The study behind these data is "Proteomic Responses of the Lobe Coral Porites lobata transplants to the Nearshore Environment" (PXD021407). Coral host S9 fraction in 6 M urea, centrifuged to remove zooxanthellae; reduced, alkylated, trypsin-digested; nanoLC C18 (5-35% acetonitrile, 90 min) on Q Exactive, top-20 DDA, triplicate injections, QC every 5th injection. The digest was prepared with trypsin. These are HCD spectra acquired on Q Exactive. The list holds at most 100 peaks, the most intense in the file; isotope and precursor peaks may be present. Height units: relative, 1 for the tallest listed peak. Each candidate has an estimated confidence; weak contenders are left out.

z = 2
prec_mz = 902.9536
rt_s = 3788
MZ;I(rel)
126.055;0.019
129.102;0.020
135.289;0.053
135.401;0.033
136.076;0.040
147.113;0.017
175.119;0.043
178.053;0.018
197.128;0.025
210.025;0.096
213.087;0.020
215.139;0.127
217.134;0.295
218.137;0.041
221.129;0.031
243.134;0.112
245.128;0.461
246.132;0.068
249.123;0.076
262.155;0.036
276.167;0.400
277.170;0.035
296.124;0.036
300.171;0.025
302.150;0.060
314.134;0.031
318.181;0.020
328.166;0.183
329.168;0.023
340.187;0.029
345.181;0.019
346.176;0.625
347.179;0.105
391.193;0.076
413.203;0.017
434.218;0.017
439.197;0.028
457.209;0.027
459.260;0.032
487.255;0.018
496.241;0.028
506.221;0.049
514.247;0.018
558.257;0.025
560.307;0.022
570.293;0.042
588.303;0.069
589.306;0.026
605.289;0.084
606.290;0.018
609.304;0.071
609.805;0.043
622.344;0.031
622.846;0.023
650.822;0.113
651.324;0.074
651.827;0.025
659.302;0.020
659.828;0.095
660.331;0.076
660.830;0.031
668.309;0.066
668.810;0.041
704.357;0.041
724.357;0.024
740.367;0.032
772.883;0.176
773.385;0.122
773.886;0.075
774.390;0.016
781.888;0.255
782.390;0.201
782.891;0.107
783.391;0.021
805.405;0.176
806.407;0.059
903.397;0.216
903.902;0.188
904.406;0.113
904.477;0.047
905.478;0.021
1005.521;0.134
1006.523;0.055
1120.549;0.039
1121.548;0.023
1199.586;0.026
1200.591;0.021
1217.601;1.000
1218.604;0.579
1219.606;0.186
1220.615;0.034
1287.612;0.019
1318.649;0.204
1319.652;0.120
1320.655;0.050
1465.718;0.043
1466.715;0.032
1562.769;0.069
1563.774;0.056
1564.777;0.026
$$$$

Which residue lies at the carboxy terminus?
R = arginine.

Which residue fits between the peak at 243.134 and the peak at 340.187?
The peaks are 97.053 apart, matching proline (P) with residue mass 97.053.

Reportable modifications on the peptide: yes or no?
No, none.

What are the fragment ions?
mz,ion
1217.60,y11
346.18,internal-PFT
1218.60,y11 13C
245.13,internal-PF
276.17,y2
217.13,internal-PF-CO
781.89,y14++
1318.65,y12
782.39,y14++ 13C
1219.61,y11 13C2
328.17,internal-PFT-H2O
772.88,y14-H2O++
805.41,y7
1005.52,y9
215.14,a2
773.39,y14-H2O++ 13C
1319.65,y12 13C
650.82,y12-H2O++
243.13,b2
782.89,y14++ 13C2
347.18,internal-PFT 13C
659.83,y12++
605.29,y5
249.12,internal-FT
391.19,y3
660.33,y12++ 13C
773.89,y14-H2O++ 13C2
651.32,y12-H2O++ 13C
609.30,y11++
588.30,b5
1562.77,y14
246.13,internal-PF 13C
806.41,y7 13C
1563.77,y14 13C
1006.52,y9 13C
1320.66,y12 13C2
506.22,y4
175.12,y1
1465.72,y13
609.81,y11++ 13C
570.29,b5-H2O
218.14,internal-PF-CO 13C
704.36,y6
1120.55,y10
296.12,internal-TPD-H2O
277.17,y2 13C
1220.62,y11 13C3
459.26,a4
1466.72,y13 13C
314.13,internal-TPD
660.83,y12++ 13C2
221.13,internal-FT-CO
340.19,b3
589.31,b5 13C
1564.78,y14 13C2
1199.59,y11-H2O
651.83,y12-H2O++ 13C2
558.26,internal-PFTPD
724.36,y13-H2O++
329.17,internal-PFT-H2O 13C
1121.55,y10 13C
560.31,a5
1200.59,y11-H2O 13C
783.39,y14++ 13C3
213.09,internal-PD
659.30,internal-PFTPDT
487.26,b4
514.25,internal-PDTVT
606.29,y5 13C
413.20,internal-PDTV
774.39,y14-H2O++ 13C3

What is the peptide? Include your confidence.
LEPFTPDTVTVVDDTR (99%)

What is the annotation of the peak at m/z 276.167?
For m/z 276.167, the assignment is y2: the last 2 residues (TR), charge 1+.

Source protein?
BRICHOS domain-containing protein (PLOB_00011613, A0ABN8QWW6), residues 164 to 179.

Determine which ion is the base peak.
The signal at m/z 1217.601 corresponds to y11, namely the last 11 residues (PDTVTVVDDTR), charge 1+.